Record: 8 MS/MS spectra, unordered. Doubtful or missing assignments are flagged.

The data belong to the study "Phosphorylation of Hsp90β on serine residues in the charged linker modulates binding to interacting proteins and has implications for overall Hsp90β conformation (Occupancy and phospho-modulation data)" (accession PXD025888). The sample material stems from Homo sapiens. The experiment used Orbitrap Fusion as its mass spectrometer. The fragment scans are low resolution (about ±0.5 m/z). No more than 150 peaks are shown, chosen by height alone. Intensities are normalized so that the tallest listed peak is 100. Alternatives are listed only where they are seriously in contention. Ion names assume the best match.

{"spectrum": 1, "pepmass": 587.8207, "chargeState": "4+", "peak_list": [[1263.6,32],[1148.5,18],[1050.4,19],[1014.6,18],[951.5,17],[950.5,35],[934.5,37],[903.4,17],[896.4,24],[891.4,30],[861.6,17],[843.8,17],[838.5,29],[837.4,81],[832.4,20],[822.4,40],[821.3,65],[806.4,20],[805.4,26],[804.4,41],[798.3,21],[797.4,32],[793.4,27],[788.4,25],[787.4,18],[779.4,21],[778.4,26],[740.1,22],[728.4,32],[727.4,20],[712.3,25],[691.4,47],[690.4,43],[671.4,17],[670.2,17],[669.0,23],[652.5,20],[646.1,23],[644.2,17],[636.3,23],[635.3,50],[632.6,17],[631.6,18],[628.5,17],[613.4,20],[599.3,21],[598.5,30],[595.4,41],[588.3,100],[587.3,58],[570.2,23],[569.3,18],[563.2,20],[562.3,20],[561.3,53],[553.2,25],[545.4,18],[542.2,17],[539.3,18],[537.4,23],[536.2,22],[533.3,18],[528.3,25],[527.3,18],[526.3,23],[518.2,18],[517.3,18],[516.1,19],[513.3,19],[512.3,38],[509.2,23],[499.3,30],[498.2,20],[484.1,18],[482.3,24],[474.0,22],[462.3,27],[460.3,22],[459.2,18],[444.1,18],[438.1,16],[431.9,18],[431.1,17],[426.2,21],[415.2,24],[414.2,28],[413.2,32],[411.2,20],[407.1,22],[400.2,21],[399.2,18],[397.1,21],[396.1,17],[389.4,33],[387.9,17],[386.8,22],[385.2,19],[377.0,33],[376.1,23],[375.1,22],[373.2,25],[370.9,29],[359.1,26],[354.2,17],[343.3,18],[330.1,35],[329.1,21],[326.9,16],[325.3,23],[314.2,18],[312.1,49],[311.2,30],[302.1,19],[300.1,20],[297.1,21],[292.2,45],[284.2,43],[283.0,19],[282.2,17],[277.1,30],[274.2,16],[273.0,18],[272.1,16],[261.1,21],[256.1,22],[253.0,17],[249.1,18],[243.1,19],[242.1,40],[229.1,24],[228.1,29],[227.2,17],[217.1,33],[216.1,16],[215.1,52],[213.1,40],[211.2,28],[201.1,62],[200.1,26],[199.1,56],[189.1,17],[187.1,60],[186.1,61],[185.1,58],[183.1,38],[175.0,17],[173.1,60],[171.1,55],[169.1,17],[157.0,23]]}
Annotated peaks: -
Call: no confident match

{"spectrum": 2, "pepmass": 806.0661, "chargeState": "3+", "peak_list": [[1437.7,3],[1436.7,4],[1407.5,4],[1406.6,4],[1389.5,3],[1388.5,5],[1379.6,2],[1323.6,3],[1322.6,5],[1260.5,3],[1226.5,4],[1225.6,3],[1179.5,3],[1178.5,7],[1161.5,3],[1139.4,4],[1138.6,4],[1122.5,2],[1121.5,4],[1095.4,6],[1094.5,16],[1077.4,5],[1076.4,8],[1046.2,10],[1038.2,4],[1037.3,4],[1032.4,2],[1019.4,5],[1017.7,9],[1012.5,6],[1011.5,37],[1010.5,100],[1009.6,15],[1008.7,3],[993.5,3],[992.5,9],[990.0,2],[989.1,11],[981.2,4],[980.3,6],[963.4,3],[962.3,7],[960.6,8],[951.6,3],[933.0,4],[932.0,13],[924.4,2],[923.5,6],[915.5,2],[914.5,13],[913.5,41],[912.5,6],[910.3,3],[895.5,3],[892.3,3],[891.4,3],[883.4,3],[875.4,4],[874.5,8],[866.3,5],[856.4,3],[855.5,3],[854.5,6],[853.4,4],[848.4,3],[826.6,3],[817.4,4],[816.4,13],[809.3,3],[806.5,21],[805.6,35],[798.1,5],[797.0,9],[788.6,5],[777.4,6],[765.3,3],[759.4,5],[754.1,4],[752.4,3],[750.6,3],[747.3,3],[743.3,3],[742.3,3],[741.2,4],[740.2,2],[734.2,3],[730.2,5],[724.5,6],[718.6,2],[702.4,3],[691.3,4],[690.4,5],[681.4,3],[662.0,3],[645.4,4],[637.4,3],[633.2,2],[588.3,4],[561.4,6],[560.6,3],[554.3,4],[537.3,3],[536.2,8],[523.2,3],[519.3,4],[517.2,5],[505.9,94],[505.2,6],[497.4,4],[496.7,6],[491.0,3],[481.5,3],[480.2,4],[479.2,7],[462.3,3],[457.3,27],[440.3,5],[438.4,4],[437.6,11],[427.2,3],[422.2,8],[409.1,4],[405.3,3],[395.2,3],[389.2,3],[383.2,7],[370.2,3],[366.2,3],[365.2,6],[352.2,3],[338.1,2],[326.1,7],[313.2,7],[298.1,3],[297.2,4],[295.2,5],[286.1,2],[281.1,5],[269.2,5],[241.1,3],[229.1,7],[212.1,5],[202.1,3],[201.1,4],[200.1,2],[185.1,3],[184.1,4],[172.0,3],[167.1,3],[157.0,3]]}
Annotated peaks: 588.3 (y5), 645.4 (y6 +G), 702.4 (y7 +G), 759.4 (y8 +G), 816.4 (y9 +G), 913.5 (y10 +P), 457.3 (y10^2), 1010.5 (y11 +P), 505.9 (y11^2), 1138.6 (y12 +Q), 1225.6 (y13 +S), 1322.6 (y14 +P), 1436.7 (y16 +GG), 932.0 (y22^2), 960.6 (y23^2 +G), 989.1 (y24^2 +G), 1017.7 (y25^2 +G), 1046.2 (y26^2 +G), 172.0 (b3 +GGG), 229.1 (b4 +G), 326.1 (b5 +P), 765.3 (b12), 1406.6 (b20), 992.5 (y11-H2O), 874.5 (y21-H2O^2), 422.2 (b7-H2O), 536.2 (b9-H2O), 633.2 (b10-H2O), 747.3 (b12-H2O), 891.4 (b14-H2O), 1076.4 (b17-H2O), 1094.5 (b17 or y27^2), 537.3 (b9-H2O 13C), 914.5 (y10 13C), 1011.5 (y11 13C), 1077.4 (b17-H2O 13C), 1139.4 (y12 13C), 1323.6 (y14 13C), 1407.5 (b20 13C), 1437.7 (y16 13C)
Call: GGGGPGGGGPGGGSAGGPSQPPGGGGPGIR(+10)K(+8)
Confidence in the match: near certain, 99%
Share of listed intensity explained: 51%; Order not fixed by the main ion series: P10-G12, G13-A15, P27-K31

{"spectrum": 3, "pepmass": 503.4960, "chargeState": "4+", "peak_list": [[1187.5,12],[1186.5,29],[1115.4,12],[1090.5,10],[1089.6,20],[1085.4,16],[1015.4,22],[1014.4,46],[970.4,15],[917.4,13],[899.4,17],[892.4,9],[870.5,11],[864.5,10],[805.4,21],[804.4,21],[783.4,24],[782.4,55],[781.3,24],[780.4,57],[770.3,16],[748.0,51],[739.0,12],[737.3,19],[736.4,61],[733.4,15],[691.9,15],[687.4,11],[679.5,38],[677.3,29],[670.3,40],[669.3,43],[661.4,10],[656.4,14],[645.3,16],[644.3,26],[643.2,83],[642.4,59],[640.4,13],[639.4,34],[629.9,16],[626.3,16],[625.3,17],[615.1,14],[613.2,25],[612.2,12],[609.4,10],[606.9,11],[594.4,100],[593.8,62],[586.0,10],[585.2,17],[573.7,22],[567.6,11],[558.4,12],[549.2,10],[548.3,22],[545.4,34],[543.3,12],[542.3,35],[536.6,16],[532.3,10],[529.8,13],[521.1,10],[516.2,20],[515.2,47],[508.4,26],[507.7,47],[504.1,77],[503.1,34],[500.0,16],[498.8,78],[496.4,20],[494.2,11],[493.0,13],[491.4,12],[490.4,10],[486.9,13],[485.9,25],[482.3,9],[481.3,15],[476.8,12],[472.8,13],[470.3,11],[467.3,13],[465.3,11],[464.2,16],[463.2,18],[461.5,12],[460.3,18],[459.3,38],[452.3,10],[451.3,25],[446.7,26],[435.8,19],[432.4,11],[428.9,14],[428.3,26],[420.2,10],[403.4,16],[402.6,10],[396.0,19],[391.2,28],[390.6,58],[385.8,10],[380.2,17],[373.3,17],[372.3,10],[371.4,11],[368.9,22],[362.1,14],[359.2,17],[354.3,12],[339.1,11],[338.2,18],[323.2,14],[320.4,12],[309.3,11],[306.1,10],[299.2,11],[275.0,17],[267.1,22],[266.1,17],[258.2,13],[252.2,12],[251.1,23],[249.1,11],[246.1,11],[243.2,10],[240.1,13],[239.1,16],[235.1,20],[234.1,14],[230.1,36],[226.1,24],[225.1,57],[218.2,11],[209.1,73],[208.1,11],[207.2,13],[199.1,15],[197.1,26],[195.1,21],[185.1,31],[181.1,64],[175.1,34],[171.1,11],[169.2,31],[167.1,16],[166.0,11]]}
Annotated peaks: 185.1 (y1 +R(+10)), 428.3 (y4 +GGE), 515.2 (y5 +S), 643.2 (y6 +Q), 780.4 (y7 +H), 390.6 (y7^2), 917.4 (y8 +H), 459.3 (y8^2), 1014.4 (y9 +P), 507.7 (y9^2), 558.4 (y10^2 +T), 679.5 (y12^2 +EL), 748.0 (y13^2 +H), 804.4 (y14^2 +L), 175.1 (b2 +SS), 167.1 (y1-H2O), 625.3 (y6-H2O), 899.4 (y8-H2O), 516.2 (y5 13C), 644.3 (y6 13C), 781.3 (y7 13C), 1015.4 (y9 13C)
Call: SSTQLHELTPHHQSGGER(+10)
Confidence in the match: near certain, 99%
Share of listed intensity explained: 22%; Order not fixed by the main ion series: T3-Q4, E7-L8, G15-E17

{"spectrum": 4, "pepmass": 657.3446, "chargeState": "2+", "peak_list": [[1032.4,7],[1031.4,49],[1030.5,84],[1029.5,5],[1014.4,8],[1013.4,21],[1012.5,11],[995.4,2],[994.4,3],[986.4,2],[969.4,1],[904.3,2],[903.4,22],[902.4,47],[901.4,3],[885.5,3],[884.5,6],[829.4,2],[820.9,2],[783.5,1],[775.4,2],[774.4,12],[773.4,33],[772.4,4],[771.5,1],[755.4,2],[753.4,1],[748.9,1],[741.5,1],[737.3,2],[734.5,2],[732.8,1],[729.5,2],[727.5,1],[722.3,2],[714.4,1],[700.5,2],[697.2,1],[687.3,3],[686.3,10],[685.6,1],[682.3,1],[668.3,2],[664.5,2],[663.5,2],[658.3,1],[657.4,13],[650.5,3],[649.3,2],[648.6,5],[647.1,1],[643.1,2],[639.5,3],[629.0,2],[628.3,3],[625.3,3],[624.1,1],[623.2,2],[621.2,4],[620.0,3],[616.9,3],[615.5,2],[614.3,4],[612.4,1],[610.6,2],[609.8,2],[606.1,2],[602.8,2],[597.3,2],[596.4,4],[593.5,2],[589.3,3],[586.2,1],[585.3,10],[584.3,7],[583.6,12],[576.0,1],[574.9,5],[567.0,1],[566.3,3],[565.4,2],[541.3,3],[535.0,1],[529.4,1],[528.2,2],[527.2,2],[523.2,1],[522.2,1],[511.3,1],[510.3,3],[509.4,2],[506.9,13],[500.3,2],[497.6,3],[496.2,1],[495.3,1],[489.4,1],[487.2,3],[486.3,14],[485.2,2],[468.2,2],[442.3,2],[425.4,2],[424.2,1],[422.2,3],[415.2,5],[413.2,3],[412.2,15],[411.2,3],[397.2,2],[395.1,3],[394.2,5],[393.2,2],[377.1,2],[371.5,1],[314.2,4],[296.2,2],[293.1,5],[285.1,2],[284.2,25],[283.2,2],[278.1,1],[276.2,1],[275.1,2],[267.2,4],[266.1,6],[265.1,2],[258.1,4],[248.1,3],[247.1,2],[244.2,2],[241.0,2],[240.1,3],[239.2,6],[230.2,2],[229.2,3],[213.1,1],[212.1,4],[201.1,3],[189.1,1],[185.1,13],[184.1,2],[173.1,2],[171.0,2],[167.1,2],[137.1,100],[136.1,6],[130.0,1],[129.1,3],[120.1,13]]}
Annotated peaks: 185.1 (y1 +R(+10)), 314.2 (y2 +E), 415.2 (y3 +T), 486.3 (y4 +A), 585.3 (y5 +V), 686.3 (y6 +T), 773.4 (y7 +S), 902.4 (y8 +E), 1030.5 (y9 +Q), 583.6 (y10^2 +K(+8)), 284.2 (b2 +FK(+8)), 412.2 (b3 +Q), 541.3 (b4 +E), 628.3 (b5 +S), 397.2 (y3-H2O), 468.2 (y4-H2O), 755.4 (y7-H2O), 884.5 (y8-H2O), 1012.5 (y9-H2O), 1013.4 (y9-NH3), 506.9 (y9-H2O^2), 266.1 (b2-H2O), 394.2 (b3-H2O), 413.2 (b3 13C), 487.2 (y4 13C), 586.2 (y5 13C), 687.3 (y6 13C), 774.4 (y7 13C), 903.4 (y8 13C), 1014.4 (y9-NH3 13C), 1031.4 (y9 13C)
Call: FK(+8)QESTVATER(+10)
Confidence in the match: near certain, 99%
Share of listed intensity explained: 54%; Order not fixed by the main ion series: none

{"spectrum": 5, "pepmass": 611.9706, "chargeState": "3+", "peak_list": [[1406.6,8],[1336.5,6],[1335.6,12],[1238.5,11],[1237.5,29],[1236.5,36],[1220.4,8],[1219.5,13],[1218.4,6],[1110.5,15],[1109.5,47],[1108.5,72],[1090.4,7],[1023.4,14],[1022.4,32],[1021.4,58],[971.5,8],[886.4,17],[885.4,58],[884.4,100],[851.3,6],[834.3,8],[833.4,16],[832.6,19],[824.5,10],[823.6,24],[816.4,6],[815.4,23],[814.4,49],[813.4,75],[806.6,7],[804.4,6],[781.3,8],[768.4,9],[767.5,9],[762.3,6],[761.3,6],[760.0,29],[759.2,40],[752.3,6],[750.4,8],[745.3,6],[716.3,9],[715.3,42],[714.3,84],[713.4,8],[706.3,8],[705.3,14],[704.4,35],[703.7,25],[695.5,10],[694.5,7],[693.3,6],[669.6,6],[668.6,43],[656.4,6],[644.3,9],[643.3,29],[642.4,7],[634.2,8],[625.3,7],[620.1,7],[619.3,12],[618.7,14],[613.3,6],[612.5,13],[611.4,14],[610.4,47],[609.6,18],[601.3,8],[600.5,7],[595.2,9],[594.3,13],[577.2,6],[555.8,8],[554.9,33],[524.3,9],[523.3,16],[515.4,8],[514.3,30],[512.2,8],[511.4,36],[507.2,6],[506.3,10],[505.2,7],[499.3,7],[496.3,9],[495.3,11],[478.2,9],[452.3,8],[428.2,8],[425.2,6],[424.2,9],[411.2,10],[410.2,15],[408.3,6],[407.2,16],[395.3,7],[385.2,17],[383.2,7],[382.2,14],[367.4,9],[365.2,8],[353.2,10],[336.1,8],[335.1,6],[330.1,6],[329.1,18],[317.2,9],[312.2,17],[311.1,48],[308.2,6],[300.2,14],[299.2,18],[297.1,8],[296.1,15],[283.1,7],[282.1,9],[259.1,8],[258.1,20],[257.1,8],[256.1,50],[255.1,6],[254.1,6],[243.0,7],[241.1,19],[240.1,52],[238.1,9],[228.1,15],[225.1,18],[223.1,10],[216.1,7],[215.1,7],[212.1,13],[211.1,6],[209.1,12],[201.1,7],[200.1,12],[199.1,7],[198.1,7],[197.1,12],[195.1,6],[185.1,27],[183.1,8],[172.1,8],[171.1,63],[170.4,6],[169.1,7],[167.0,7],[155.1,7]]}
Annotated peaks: 185.1 (y1 +R(+10)), 256.1 (y2 +A), 385.2 (y3 +E), 514.3 (y4 +E), 643.3 (y5 +E), 714.3 (y6 +A), 884.4 (y8 +AV), 1108.5 (y10 +SH), 554.9 (y10^2), 1236.5 (y11 +Q), 618.7 (y11^2), 1335.6 (y12 +V), 668.6 (y12^2), 1406.6 (y13 +A), 703.7 (y13^2), 832.6 (y15^2 +EQ), 171.1 (b2 +GI), 428.2 (b4 +EQ), 499.3 (b5 +A), 167.0 (y1-H2O), 238.1 (y2-H2O), 625.3 (y5-H2O), 1090.4 (y10-H2O), 282.1 (b3-H2O), 410.2 (b4-H2O), 511.4 (y9^2 or b10^2), 813.4 (y7 or b8), 1021.4 (y9 or b10), 515.4 (y4 13C), 644.3 (y5 13C), 715.3 (y6 13C), 885.4 (y8 13C), 1109.5 (y10 13C), 1237.5 (y11 13C), 1336.5 (y12 13C)
Call: GIEQAVQSHAVAEEEAR(+10)
Confidence in the match: near certain, 99%
Share of listed intensity explained: 44%; Order not fixed by the main ion series: G1-I2, E3-Q4, S8-H9, A10-V11

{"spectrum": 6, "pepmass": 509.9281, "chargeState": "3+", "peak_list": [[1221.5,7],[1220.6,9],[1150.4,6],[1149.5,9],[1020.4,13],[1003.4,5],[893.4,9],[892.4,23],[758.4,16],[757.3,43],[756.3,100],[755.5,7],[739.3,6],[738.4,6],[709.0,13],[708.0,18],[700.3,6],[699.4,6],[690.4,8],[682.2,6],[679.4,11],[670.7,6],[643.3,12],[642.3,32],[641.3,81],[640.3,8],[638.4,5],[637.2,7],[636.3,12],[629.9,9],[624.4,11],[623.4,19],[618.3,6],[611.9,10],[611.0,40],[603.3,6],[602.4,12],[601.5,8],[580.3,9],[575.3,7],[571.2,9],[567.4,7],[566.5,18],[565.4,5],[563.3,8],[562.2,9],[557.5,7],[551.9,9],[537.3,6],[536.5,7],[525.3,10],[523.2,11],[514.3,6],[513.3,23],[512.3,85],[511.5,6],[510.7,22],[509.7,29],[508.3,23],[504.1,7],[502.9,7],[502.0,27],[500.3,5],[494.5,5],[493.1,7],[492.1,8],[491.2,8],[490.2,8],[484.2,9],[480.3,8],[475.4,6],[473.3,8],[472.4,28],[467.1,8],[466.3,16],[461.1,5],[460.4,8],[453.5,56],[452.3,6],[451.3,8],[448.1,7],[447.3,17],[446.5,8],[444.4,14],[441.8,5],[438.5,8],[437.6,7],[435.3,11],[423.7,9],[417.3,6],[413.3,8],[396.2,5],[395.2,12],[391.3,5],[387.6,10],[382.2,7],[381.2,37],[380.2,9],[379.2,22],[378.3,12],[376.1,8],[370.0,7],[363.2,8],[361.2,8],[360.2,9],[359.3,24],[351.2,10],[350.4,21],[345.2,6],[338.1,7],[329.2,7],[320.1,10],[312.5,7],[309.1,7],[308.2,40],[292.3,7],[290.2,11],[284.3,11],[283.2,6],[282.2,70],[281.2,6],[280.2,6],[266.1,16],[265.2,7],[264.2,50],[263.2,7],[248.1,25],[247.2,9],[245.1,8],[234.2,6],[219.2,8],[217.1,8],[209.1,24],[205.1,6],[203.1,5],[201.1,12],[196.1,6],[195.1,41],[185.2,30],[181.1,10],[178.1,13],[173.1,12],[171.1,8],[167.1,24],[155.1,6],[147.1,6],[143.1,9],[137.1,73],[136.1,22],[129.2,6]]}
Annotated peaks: 185.2 (y1 +R(+10)), 282.2 (y2 +P), 381.2 (y3 +V), 512.3 (y4 +M), 641.3 (y5 +E), 756.3 (y6 +D), 892.4 (y7 +K(+8)), 1020.4 (y8 +Q), 1149.5 (y9 +E), 575.3 (y9^2), 1220.6 (y10 +A), 611.0 (y10^2), 679.4 (y11^2 +H), 453.5 (y11^3), 708.0 (y12^2 +G), 171.1 (b2 +LG), 308.2 (b3 +H), 379.2 (b4 +A), 636.3 (b6 +EQ), 444.4 (b8^2 +K(+8)D), 167.1 (y1-H2O), 264.2 (y2-H2O), 623.4 (y5-H2O), 738.4 (y6-H2O), 290.2 (b3-H2O), 618.3 (b6-H2O), 143.1 (a2), 280.2 (a3), 382.2 (y3 13C), 513.3 (y4 13C), 642.3 (y5 13C), 757.3 (y6 13C), 893.4 (y7 13C), 1150.4 (y9 13C), 1221.5 (y10 13C)
Call: LGHAEQK(+8)DEMVPR(+10)
Confidence in the match: near certain, 99%
Share of listed intensity explained: 44%; Order not fixed by the main ion series: none

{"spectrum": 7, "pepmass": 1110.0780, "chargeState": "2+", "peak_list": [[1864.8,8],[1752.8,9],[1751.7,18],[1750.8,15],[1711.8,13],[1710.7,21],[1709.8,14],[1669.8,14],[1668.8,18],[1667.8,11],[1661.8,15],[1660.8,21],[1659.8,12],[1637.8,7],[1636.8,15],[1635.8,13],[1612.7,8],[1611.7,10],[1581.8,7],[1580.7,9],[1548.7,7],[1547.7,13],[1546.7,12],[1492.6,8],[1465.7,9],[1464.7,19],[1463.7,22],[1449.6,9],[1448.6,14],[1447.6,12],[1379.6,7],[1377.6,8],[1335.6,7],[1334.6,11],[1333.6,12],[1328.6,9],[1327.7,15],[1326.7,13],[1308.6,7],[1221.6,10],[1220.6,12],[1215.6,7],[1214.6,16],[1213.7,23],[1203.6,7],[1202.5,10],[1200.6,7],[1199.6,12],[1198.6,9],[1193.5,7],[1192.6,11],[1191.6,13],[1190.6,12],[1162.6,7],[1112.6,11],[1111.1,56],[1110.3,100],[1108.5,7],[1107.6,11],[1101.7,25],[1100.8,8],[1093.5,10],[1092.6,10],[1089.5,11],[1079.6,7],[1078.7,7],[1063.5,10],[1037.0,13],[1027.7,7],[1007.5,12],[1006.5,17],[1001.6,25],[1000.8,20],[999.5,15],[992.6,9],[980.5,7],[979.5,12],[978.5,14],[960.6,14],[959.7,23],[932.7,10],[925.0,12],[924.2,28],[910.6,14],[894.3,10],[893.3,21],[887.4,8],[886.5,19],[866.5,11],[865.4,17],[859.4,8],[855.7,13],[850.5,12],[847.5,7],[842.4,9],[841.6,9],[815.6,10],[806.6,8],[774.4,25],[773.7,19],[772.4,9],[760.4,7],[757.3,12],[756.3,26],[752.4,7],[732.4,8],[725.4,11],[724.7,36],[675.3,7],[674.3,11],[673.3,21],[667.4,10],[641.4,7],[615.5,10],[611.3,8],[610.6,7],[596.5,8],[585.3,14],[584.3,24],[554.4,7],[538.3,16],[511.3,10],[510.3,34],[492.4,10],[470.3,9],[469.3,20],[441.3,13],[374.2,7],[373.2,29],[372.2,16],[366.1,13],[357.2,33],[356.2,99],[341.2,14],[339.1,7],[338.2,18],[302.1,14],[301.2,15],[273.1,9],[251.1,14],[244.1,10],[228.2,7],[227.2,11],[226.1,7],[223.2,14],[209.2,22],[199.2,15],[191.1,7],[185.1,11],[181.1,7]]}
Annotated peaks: 302.1 (y2 +FK(+8)), 373.2 (y3 +A), 510.3 (y4 +H), 673.3 (y5 +Y), 772.4 (y6 +V), 886.5 (y7 +N), 999.5 (y8 +L), 1112.6 (y9 +L), 1213.7 (y10 +T), 1326.7 (y11 +L), 1463.7 (y12 +H), 732.4 (y12^2), 1635.8 (y14 +GD), 1750.8 (y15 +D), 356.2 (b3 +FAH), 469.3 (b4 +I), 584.3 (b5 +D), 641.4 (b6 +G), 756.3 (b7 +D), 893.3 (b8 +H), 1006.5 (b9 +L), 1107.6 (b10 +T), 554.4 (b10^2), 1220.6 (b11 +L), 1333.6 (b12 +L), 1447.6 (b13 +N), 724.7 (b13^2), 1546.7 (b14 +V), 1709.8 (b15 +Y), 1308.6 (y11-H2O), 1027.7 (y18-H2O^2), 338.2 (b3-H2O), 1089.5 (b10-H2O), 1202.5 (b11-H2O), 191.1 (a2), 441.3 (a4), 865.4 (a8), 1079.6 (a10), 357.2 (b3 13C), 374.2 (y3 13C), 511.3 (y4 13C), 674.3 (y5 13C), 757.3 (b7 13C), 887.4 (y7 13C), 894.3 (b8 13C), 1007.5 (b9 13C), 1108.5 (b10 13C), 1214.6 (y10 13C), 1221.6 (b11 13C), 1334.6 (b12 13C), 1448.6 (b13 13C), 1464.7 (y12 13C), 1547.7 (b14 13C), 1636.8 (y14 13C), 1751.7 (y15 13C)
Call: FAHIDGDHLTLLNVYHAFK(+8)
Confidence in the match: near certain, 99%
Share of listed intensity explained: 42%; Order not fixed by the main ion series: F1-H3, F18-K19

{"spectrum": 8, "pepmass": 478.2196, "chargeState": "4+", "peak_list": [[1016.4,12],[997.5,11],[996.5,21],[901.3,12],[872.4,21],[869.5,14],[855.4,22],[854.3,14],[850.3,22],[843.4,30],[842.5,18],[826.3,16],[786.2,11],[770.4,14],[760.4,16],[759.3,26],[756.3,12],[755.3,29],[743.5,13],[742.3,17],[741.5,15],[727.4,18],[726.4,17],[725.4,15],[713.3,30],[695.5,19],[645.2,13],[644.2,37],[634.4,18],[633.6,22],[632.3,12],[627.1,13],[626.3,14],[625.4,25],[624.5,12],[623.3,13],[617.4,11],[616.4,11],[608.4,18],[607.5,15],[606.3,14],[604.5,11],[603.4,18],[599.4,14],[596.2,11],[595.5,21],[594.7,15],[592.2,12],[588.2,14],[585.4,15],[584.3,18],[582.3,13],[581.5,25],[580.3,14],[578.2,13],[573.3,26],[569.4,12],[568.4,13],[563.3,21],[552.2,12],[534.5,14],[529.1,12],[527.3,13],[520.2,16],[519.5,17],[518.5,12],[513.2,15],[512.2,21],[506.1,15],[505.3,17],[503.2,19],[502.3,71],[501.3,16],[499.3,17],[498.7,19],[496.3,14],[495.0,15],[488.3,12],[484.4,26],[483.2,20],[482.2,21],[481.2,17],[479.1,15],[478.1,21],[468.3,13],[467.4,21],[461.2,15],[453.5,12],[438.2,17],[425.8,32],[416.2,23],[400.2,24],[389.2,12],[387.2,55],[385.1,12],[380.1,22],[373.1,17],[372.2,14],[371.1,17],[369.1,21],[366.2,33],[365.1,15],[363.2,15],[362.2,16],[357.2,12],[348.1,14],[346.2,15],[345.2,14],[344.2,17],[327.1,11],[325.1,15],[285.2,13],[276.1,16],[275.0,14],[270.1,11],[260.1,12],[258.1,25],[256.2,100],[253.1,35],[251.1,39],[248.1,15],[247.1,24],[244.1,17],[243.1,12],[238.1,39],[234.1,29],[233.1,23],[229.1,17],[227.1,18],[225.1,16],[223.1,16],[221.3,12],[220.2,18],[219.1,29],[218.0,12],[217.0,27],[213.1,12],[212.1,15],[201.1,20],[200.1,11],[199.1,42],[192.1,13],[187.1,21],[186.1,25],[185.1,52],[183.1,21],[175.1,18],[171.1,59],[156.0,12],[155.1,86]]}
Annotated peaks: 155.1 (y1 +K(+8)), 256.2 (y2 +T), 387.2 (y3 +M), 502.3 (y4 +D), 573.3 (y5 +A), 759.3 (y7 +DA), 872.4 (y8 +L), 251.1 (b2 +NK(+8)), 623.3 (b5 +EDQ), 901.3 (b7 +YD), 238.1 (y2-H2O), 362.2 (b3-H2O), 380.1 (b3 or y7^2), 644.2 (y11^2 or y6), 503.2 (y4 13C), 760.4 (y7 13C)
Call: NK(+8)EDQYDHLDAADMTK(+8)
Confidence in the match: near certain, 99%
Share of listed intensity explained: 20%; Order not fixed by the main ion series: N1-K2, E3-Q5, Y6-D7, D10-A11